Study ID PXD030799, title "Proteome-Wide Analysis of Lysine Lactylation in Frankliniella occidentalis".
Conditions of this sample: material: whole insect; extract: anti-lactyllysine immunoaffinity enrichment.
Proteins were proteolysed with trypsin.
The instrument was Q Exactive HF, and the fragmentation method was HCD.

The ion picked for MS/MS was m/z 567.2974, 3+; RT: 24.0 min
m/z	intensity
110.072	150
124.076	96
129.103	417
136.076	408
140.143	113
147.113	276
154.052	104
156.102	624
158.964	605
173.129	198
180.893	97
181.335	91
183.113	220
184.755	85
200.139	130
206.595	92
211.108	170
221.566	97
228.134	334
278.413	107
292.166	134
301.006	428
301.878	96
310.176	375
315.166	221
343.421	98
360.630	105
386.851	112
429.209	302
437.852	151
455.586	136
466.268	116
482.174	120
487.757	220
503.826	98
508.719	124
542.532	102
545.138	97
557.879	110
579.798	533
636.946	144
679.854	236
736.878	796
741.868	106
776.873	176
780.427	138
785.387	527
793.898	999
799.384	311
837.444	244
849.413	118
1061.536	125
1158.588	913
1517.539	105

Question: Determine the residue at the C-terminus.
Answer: Lysine, K.

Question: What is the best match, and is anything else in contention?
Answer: INNK(+72.02)PSHGSLNGVYK
Chance of being right: 0.90
Alternatives: n/a

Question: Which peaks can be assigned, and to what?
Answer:
793.898,y14^2+
1158.588,y11
736.878,y13^2+
579.798,y11^2+
785.387,y14-NH3^2+
129.103,y1-H2O
136.076,Y immonium
310.176,y2
228.134,b2
429.209,int(NNK(+72.02))
147.113,y1
837.444,y8
679.854,y12^2+
315.166,int(NK(+72.02))
487.757,y9^2+
211.108,b2-NH3
110.072,H immonium
780.427,y7
292.166,y2-H2O
200.139,a2
1061.536,y10
466.268,y4